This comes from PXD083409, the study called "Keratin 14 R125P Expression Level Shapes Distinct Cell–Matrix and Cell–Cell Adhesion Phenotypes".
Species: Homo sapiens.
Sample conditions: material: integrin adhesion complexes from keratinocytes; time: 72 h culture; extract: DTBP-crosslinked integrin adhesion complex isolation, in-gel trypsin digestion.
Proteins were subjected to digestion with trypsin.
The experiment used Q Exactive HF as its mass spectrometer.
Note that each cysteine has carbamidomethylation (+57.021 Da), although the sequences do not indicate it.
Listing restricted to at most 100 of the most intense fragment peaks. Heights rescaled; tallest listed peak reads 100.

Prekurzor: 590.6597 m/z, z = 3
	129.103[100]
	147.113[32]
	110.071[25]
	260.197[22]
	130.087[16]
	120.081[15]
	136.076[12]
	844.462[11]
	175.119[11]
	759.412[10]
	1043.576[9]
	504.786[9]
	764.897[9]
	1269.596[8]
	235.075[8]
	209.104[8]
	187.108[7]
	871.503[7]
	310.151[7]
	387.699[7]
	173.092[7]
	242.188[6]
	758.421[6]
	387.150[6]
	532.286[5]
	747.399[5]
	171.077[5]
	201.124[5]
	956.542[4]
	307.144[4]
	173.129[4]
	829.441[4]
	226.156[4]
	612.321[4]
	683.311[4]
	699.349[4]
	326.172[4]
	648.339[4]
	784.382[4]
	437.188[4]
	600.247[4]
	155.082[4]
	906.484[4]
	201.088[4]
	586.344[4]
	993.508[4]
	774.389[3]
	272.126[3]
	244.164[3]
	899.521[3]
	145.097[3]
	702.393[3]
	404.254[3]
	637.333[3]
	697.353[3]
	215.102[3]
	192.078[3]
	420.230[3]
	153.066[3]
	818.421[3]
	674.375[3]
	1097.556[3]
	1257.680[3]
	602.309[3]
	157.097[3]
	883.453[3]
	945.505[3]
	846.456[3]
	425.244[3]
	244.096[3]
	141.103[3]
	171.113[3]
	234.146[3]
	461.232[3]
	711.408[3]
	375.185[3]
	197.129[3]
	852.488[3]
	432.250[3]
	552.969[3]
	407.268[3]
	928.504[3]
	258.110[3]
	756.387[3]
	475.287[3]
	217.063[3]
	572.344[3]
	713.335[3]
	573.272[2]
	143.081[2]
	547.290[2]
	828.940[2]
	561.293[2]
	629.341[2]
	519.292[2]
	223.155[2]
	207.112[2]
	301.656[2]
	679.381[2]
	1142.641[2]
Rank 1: LKGDVDVSGPKLEGDIK [99%]
PTMs: none; Molecular formula: C77H132N20O27; Precursor error: +0.1 ppm; Intensity explained: 40%; Bond coverage: 12 of 16; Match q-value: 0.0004; Protein's organism: Homo sapiens; Precursor neutral mass: 1768.957 Da
Fragment ions: 129.10 = y1-H2O, 130.09 = y1-NH3, 141.10 = b3-H2O²⁺, 147.11 = y1, 242.19 = b2, 260.20 = y2, 272.13 = GDV internal, 387.15 = GDVD internal, 432.25 = y4, 552.97 = y16³⁺, 561.29 = y5, 629.34 = y12²⁺, 674.38 = y6, 756.39 = y15-NH3²⁺, 764.90 = y15²⁺, 828.94 = y16²⁺, 829.44 = y16²⁺ iso1, 899.52 = y8, 956.54 = y9, 1043.58 = y10, 1142.64 = y11, 1257.68 = y12